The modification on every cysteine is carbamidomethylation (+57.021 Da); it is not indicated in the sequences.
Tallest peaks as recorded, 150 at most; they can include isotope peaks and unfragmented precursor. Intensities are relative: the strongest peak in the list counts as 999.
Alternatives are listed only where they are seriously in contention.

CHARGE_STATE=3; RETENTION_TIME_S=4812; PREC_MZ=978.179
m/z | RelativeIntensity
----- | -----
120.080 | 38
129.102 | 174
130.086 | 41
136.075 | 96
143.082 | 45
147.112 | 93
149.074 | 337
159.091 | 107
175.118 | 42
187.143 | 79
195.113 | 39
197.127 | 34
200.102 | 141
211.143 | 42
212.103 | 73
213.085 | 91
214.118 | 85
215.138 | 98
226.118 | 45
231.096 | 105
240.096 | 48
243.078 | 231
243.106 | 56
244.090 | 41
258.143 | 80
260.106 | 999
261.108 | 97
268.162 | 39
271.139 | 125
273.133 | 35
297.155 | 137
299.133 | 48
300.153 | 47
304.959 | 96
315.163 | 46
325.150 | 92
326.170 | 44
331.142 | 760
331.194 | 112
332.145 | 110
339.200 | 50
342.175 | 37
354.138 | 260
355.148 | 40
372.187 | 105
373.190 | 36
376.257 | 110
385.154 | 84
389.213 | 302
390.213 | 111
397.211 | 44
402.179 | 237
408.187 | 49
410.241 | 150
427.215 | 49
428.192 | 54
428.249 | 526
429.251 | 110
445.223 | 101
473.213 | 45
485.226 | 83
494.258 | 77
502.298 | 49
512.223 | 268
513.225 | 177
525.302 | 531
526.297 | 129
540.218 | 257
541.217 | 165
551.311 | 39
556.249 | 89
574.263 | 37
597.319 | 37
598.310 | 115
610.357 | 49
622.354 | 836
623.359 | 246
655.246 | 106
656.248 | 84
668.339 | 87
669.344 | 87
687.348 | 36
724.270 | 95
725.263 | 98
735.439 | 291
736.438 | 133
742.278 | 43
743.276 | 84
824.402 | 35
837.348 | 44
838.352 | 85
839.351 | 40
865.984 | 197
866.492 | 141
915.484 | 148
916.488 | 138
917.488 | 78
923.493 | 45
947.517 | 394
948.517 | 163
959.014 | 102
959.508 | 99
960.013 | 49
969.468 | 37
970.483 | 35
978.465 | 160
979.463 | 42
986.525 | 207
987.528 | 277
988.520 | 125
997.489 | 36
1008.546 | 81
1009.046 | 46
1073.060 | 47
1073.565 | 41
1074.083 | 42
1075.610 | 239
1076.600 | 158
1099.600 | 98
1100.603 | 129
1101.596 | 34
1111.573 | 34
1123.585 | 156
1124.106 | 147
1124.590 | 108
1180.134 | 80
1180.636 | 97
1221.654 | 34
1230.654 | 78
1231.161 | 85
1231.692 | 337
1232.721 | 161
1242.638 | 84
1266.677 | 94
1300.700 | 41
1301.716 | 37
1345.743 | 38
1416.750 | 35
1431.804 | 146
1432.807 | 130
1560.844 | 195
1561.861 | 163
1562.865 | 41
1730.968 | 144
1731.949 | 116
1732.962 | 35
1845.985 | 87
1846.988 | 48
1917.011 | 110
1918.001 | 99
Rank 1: MQAAATLTEVAN(deam)GIESLGVKPDLPPPPSK - high, 99%
Elemental formula: C129H214N32O43S
Calculated monoisotopic mass: 2931.5263 Da
Explained intensity: 60%
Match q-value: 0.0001
From protein: Host cell factor 1 (Hcfc1, Q61191)
Position in protein: 1785-1813
Species: Mus musculus
Stretches of unproven order: M1-Q2, G13-I14, S16-L17, G18-V19, P21-D22, P27-S28
Peak assignments: 129.102 -> y1-H2O+, 130.086 -> y1-NH3+, 143.082 -> internal AA, 147.112 -> y1+, 187.143 -> internal TL-CO, 195.113 -> internal PP, 197.127 -> internal TL-H2O, 200.102 -> internal QA, 211.143 -> internal LP, 213.085 -> internal PD, 214.118 -> internal AAA, 215.138 -> internal TL, 231.096 -> internal TE, 243.078 -> b2-NH3+, 244.090 -> internal AN(deam)G, 258.143 -> internal SLG, 260.106 -> b2+, 261.108 -> b2+ M+1, 271.139 -> internal QAA, 300.153 -> internal EVA, 315.163 -> internal AAAT, 326.170 -> internal PDL, 331.142 -> b3+, 331.194 -> y3+, 332.145 -> b3+ M+1, 342.175 -> internal QAAA, 385.154 -> b4-NH3+, 389.213 -> internal PPPP, 390.213 -> internal PPPP M+1, 402.179 -> b4+, 410.241 -> y4-H2O+, 428.249 -> y4+, 429.251 -> y4+ M+1, 445.223 -> a5+, 473.213 -> b5+, 525.302 -> y5+, 556.249 -> b6-H2O+, 574.263 -> b6+, 622.354 -> y6+, 623.359 -> y6+ M+1, 687.348 -> b7+, 735.439 -> y7+, 736.438 -> y7+ M+1, 865.984 -> y17++, 866.492 -> y17++ M+1, 923.493 -> y18++, 947.517 -> y9+, 948.517 -> y9+ M+1, 959.014 -> y19++, 959.508 -> y19++ M+1, 960.013 -> y19++ M+2, 1008.546 -> y20++, 1009.046 -> y20++ M+1, 1073.060 -> y21++, 1073.565 -> y21++ M+1, 1075.610 -> y10+, 1123.585 -> y22++, 1180.134 -> y23++, 1180.636 -> y23++ M+1, 1221.654 -> y24-H2O++, 1230.654 -> y24++, 1231.161 -> y24++ M+1, 1231.692 -> y12+, 1431.804 -> y14+, 1432.807 -> y14+ M+1, 1560.844 -> y15+, 1730.968 -> y17+, 1845.985 -> y18+, 1846.988 -> y18+ M+1, 1917.011 -> y19+, 1918.001 -> y19+ M+1

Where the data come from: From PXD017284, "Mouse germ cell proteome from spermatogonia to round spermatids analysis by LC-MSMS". Source species: Mus musculus. Protease: trypsin. Fragmentation was carried out by HCD, with Q Exactive HF as the instrument.